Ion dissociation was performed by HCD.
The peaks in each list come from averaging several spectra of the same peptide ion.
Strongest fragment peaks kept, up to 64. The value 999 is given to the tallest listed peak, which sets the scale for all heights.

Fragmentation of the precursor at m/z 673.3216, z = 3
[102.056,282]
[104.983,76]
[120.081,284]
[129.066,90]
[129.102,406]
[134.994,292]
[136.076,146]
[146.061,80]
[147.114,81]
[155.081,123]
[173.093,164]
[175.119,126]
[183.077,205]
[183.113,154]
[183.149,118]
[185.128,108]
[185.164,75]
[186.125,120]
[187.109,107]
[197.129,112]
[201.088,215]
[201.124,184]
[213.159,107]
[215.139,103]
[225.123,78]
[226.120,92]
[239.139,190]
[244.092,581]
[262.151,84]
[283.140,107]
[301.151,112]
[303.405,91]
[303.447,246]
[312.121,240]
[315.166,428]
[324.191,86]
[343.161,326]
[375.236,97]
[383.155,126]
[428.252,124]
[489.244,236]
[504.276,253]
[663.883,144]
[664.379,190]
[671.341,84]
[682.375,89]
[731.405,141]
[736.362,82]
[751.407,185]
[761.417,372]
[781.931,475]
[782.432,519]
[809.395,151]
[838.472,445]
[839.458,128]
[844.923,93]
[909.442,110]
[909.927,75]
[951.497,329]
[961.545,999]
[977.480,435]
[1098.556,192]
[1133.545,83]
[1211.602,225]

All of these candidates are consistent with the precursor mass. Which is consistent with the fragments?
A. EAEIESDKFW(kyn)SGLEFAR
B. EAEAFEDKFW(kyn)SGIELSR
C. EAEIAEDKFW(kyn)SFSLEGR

The answer is EAEAFEDKFW(kyn)SGIELSR, option B.

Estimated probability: 99%
What each peak is:
* 761.417 = y7
* 951.497 = y8
* 120.081 = imm. F
* 102.056 = a1
* 504.276 = y4
* 312.121 = b3-H2O
* 201.088 = b2
* 183.077 = b2-H2O
* 1098.556 = y9
* 173.093 = a2
* 809.395 = y13²⁺
* 383.155 = b4-H2O
* 175.119 = y1
* 909.442 = y15²⁺
* 375.236 = y3
* 844.923 = y14²⁺
* 671.341 = y11²⁺
* 262.151 = y2